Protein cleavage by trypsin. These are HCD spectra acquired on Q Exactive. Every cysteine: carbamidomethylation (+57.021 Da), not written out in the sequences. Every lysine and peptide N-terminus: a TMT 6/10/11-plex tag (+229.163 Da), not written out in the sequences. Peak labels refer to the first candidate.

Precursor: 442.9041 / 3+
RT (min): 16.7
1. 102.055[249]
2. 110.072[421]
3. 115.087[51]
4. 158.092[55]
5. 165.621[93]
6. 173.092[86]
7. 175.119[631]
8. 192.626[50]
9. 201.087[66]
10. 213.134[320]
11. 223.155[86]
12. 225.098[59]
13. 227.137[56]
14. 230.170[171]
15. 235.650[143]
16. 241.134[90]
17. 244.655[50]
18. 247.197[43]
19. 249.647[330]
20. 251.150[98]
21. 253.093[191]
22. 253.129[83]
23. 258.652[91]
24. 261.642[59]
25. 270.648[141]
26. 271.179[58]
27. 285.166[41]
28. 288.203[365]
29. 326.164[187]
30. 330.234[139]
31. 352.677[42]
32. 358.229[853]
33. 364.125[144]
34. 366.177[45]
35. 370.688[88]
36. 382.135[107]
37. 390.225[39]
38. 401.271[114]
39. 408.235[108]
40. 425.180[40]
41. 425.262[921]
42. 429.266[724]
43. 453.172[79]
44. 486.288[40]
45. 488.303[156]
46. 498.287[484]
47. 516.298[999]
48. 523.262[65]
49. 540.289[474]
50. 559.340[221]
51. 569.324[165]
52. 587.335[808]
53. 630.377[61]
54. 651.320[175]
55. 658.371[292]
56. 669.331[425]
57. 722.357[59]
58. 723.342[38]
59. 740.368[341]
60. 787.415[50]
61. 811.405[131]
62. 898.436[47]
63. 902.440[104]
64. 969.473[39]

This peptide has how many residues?
10 residues long.

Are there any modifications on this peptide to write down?
The answer is no.

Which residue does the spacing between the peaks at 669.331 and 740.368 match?
The spacing of 71.037 matches alanine (A), whose residue mass is 71.037.

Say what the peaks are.
175.119 y(1) +R; 288.203 y(2) +I; 425.262 y(3) +H; 213.134 y(3)²⁺; 540.289 y(4) +D; 270.648 y(4)²⁺; 669.331 y(5) +E; 740.368 y(6) +A; 370.688 y(6)²⁺; 811.405 y(7) +A; 898.436 y(8) +S; 969.473 y(9) +A; 358.229 b(1) +Q; 429.266 b(2) +A; 516.298 b(3) +S; 587.335 b(4) +A; 658.371 b(5) +A; 787.415 b(6) +E; 902.440 b(7) +D; 158.092 y(1)-NH3; 271.179 y(2)-NH3; 408.235 y(3)-NH3; 523.262 y(4)-NH3; 261.642 y(4)-H2O²⁺; 651.320 y(5)-H2O; 326.164 y(5)-H2O²⁺; 722.357 y(6)-H2O; 723.342 y(6)-NH3; 498.287 b(3)-H2O; 569.324 b(4)-H2O; 330.234 a(1); 401.271 a(2); 488.303 a(3); 559.340 a(4); 630.377 a(5); 173.092 internal-AE-CO; 201.087 internal-AE; 223.155 internal-HI-CO; 225.098 internal-DH-CO; 251.150 internal-HI; 253.093 internal-DH; 364.125 internal-EDH-H2O; 366.177 internal-DHI; 382.135 internal-EDH; 453.172 internal-AEDH; 102.055 immonium E; 110.072 immonium H; 230.170 cleaved tag

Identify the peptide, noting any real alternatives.
QASAAEDHIR
Confidence in the match: very strong, 99%

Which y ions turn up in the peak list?
y1, y2, y3, y4, y5, y6, y7, y8 and y9.